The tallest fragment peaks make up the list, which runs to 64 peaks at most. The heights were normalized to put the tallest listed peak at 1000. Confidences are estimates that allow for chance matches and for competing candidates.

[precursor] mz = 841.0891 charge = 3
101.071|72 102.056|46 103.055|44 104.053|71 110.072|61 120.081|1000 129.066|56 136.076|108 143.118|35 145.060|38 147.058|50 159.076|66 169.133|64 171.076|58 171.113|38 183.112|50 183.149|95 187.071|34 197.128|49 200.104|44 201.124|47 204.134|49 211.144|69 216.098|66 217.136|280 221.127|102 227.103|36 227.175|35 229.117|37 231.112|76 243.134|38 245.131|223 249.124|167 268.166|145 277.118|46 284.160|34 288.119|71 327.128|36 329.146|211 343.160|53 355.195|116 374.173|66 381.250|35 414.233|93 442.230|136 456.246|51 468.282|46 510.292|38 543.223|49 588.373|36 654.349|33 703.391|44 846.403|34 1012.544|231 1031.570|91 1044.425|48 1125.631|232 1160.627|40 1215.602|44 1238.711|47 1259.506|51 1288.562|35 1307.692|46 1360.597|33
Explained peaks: none
Plausible peptides: unknown
Neutral mass: 2520.245 Da

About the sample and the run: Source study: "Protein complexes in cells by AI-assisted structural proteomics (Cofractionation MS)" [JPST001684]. The biological material was derived from Bacillus subtilis subsp. subtilis str. 168. Experimental condition: strain: 168. The digestion used trypsin. MS/MS acquired on Q Exactive.